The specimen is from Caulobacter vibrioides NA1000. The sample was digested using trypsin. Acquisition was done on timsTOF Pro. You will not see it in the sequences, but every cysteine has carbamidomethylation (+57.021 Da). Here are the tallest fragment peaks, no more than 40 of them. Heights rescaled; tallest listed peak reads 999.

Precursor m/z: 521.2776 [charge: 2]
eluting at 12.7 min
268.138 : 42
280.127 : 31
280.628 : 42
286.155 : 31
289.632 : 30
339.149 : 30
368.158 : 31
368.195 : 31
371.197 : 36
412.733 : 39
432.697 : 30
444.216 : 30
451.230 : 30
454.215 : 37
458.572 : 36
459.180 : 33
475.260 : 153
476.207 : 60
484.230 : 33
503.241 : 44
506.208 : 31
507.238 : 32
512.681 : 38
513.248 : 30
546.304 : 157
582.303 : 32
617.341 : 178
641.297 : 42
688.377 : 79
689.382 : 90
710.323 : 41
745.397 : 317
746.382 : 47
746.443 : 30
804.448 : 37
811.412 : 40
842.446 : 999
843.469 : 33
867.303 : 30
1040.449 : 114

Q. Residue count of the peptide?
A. It contains 11 residues.

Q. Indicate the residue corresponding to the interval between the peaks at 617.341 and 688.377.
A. The residue mass of alanine (A) is 71.037, which matches the gap of 71.036.

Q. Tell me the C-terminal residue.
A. R (arginine).

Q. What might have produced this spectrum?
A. AQPGAAATAQR
Confidence: 99%
Other contenders: none close

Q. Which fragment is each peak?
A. 280.13 is b3-NH3; 286.16 is y2-NH3; 368.20 is int PGAAA; 475.26 is y4; 546.30 is y5; 617.34 is y6; 688.38 is y7; 745.40 is y8; 842.45 is y9

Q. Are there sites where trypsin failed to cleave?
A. No.

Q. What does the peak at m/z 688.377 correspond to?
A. At m/z 688.377 the ion is y7, which denotes the last 7 residues (AAATAQR), charge 1+.

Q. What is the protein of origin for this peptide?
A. Uroporphyrinogen-III synthase (CCNA_00071, A0A0H3C5V8), residues 12 to 22.